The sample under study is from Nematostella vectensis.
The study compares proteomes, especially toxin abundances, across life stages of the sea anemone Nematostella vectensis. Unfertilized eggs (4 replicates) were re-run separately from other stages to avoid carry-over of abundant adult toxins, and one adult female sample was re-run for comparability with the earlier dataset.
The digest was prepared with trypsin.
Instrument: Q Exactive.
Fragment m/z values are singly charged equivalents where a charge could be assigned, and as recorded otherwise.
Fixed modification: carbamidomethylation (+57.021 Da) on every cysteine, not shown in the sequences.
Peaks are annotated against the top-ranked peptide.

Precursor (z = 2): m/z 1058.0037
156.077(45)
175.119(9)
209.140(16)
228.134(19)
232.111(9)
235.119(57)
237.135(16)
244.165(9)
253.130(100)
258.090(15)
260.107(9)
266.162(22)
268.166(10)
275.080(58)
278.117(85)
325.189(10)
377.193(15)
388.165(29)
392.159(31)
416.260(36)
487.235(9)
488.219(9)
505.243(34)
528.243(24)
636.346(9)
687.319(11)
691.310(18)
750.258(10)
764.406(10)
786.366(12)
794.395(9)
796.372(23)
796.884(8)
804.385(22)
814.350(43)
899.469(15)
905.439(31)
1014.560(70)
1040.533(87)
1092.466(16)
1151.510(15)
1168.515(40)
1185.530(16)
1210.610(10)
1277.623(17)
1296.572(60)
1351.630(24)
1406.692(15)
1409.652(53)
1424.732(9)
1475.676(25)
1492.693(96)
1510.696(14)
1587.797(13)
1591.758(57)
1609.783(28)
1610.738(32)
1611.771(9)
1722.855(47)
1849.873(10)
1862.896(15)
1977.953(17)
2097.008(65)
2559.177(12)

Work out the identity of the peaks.
156.077 y1 +H; 253.130 y2 +P; 528.243 y5 +STS; 691.310 y6 +Y; 804.385 y7 +L; 905.439 y8 +T; 1151.510 y10 +MD; 1351.630 y12 +SL; 796.884 y14++ +LQ; 1849.873 y16 +EQ; 1977.953 y17 +K; 266.162 b2 +HK; 636.346 b5 +EQL; 764.406 b6 +Q; 1210.610 b10; 1424.732 b12 +TL; 1587.797 b13 +Y; 794.395 b13++; 1862.896 b16 +STS; 235.119 y2-H2O; 786.366 y7-H2O; 377.193 b3-H2O; 1406.692 b12-H2O

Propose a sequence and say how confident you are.
HKEQLQSLMDTLYSTSPH, probability 0.90